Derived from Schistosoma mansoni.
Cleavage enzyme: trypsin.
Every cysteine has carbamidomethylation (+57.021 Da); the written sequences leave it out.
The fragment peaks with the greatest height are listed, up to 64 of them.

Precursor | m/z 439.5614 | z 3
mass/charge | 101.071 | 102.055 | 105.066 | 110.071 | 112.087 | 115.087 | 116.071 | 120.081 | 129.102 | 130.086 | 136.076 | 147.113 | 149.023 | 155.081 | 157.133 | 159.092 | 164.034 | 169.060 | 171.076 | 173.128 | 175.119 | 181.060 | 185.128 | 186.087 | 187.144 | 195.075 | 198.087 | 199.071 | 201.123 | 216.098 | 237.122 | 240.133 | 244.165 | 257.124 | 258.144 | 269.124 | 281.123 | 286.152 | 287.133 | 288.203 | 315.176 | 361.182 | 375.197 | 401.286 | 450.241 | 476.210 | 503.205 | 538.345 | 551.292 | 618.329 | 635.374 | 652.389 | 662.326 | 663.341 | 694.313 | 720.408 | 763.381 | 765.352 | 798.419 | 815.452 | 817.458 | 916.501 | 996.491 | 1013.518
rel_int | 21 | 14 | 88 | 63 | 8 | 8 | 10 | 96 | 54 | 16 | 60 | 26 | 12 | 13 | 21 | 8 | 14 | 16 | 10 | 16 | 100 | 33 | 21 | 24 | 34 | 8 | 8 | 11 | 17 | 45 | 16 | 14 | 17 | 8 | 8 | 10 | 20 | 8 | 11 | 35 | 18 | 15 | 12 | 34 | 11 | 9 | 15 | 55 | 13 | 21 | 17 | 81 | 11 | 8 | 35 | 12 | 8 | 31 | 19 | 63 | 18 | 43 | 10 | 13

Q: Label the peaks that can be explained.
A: 101.071 [Q immonium] | 110.071 [H immonium] | 112.087 [R-NH3 immonium] | 136.076 [Y immonium] | 175.119 [y1] | 186.087 [internal-AN] | 198.087 [b2-H2O] | 199.071 [b2-NH3] | 216.098 [b2] | 269.124 [b3-H2O] | 287.133 [b3] | 288.203 [y2] | 401.286 [y3] | 450.241 [y7-NH3^2] | 538.345 [y4] | 551.292 [y9^2] | 652.389 [y5] | 798.419 [y6-NH3] | 815.452 [y6] | 916.501 [y7] | 1013.518 [y8-NH3]

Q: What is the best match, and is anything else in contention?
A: SQANTYNHLLR (secure, 99%)
Likely co-fragmented peptide: IAAFDADR/2 at m/z 439.72, with 185.128 [b2] | 361.182 [y3] | 476.210 [y4] | 694.313 [y6] | 765.352 [y7]